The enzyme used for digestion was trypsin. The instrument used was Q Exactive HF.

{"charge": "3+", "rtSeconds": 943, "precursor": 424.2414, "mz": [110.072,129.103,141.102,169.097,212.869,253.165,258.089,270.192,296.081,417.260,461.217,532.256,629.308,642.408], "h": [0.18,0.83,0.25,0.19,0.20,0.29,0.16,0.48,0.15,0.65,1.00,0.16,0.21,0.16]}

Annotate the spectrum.
461.217 = y4, 532.256 = y5 +A, 629.308 = y6 +P, 270.192 = b2 +LR, 417.260 = b3 +F, 642.408 = b5 +PK, 129.103 = y1-H2O, 253.165 = b2-NH3, 141.102 = int. PA-CO, 169.097 = int. PA, 258.089 = int. PC[+57.0215]

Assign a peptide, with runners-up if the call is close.
LRFPKPAPC[+57.0215]GK
Confidence: confident, 99%